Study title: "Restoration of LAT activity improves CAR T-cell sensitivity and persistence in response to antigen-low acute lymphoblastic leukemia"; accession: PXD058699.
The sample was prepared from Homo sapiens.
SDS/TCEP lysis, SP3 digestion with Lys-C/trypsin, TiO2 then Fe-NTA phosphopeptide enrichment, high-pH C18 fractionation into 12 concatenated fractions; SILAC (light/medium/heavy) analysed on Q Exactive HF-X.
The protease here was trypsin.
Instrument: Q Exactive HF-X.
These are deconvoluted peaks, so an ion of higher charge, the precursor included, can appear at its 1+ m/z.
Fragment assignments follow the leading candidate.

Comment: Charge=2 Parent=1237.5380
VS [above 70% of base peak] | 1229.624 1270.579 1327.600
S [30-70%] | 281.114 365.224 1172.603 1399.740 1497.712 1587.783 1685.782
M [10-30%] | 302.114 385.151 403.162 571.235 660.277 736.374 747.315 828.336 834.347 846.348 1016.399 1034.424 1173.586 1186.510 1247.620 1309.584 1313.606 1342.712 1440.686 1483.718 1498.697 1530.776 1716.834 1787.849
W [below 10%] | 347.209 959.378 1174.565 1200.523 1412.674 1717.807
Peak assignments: 365.224: y3, 747.315: y7, 834.347: y8, 1270.579: y12, 1327.600: y13, 1440.686: y14, 1497.712: y15, 1685.782: y17, 302.114: b2, 403.162: b3, 660.277: b5, 846.348: b7, 736.374: y8-H3PO4, 1172.603: y12-H3PO4, 1229.624: y13-H3PO4, 1309.584: y13-H2O, 1342.712: y14-H3PO4, 1399.740: y15-H3PO4, 1530.776: y16-H3PO4, 1587.783: y17-H3PO4, 1716.834: y18-H3PO4, 385.151: b3-H2O, 571.235: b4-H2O, 828.336: b7-H2O, 959.378: b8-H2O, 1016.399: b9-H2O, 1186.510: b11-H2O
ID: DWTWAEGMGLGPPELSGSAS(ph)PSR(+6)
Assignment confidence: 90%
Runners-up: DWTWAEGMGLGPPELSGS(ph)ASPSR(+6) - 5%
Modified residues: phosphorylation on S20 and a heavy SILAC label on R23
Formula: C98[13C]6H155N28O38PS
Monoisotopic mass: 2473.0717 Da
Precursor error: -4.1 ppm
Explained intensity: 79%
Cleavages seen: 12 of 22
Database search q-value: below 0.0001
Source protein: Cysteine protease ATG4D (ATG4D, Q86TL0)
Protein's organism: Homo sapiens
Order not shown by the fragments: D1-W2, W4-A5, P12-L15, G17-S20, P21-R23